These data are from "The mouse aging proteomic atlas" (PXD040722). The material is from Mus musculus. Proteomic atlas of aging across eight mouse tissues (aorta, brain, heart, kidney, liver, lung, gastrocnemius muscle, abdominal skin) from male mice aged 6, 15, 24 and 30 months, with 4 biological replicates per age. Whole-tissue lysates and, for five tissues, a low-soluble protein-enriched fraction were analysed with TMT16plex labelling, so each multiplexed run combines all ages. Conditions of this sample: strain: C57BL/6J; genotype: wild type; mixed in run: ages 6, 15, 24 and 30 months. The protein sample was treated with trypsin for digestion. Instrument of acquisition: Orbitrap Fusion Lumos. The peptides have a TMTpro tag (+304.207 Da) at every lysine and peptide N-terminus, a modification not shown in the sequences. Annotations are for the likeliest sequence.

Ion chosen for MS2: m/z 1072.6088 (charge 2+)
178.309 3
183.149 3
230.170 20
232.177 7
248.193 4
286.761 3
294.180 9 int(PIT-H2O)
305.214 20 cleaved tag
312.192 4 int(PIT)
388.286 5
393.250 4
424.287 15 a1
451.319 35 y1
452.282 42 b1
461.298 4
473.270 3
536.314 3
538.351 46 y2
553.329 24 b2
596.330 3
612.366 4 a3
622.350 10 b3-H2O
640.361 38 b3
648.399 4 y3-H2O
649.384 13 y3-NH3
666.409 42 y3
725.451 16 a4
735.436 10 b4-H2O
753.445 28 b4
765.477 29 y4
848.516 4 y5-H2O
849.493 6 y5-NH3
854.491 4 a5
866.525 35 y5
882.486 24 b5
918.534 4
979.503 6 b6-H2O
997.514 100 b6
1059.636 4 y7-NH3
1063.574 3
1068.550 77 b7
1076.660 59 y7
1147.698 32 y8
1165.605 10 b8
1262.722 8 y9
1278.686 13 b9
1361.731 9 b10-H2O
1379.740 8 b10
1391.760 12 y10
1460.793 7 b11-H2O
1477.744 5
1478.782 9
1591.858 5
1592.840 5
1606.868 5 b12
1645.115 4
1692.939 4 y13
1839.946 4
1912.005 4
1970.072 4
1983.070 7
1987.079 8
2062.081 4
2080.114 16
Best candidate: FTSIEDAPITVQSK
How sure: firm, 99%
Molecular formula: C84[13C]14H160N18[15N]4O30
Matched intensity: 85%
Protein's organism: Mus musculus
Observed mass: 2143.203 Da
Order not fixed by the main ion series: none